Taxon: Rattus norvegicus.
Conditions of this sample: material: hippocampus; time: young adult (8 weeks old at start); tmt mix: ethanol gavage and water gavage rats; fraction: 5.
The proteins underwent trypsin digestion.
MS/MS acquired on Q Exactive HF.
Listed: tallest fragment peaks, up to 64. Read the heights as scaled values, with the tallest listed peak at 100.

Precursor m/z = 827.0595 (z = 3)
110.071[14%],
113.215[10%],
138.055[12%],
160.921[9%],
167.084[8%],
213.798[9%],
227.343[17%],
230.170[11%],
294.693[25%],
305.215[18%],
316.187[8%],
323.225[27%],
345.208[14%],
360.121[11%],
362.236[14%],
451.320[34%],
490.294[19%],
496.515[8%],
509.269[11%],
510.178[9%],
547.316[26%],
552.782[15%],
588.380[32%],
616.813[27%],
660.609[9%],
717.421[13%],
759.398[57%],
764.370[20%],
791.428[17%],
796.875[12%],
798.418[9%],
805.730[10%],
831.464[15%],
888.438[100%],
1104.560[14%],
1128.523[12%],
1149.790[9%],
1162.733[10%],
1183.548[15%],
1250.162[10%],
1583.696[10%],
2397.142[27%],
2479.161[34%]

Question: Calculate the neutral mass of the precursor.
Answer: Taking the proton mass 1.00728 off the m/z and then multiplying by 3 gives 2478.157 Da.

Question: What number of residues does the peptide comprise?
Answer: Length: 18 residues.

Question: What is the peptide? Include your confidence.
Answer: (+304.21)-GQGPDEPM(+15.99)DGASGENEHK(+304.21)
Conf.: 99%
Other contenders: none

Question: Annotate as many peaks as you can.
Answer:
imm. H: 110.071
y2^2: 294.693
whole tag: 305.215
internal PM(+15.99)D: 360.121
b1: 362.236
y1: 451.320
b2: 490.294
y6^2: 509.269
b3: 547.316
y7^2: 552.782
y2: 588.380
y9^2: 616.813
y3: 717.421
b5: 759.398
precursor-CH4SO^3: 805.730
y4: 831.464
b6: 888.438
y7: 1104.560
b9-CH4SO: 1183.548
precursor: 2479.161

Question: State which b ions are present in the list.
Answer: b1, b2, b3, b5 and b6.

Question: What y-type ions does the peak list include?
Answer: y1, y2, y3, y4, y6, y7 and y9.

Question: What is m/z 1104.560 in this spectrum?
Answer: The m/z 1104.560 peak is y7, meaning the last 7 residues (SGENEHK), charge 1+.

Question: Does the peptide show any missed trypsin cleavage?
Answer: Count: 0.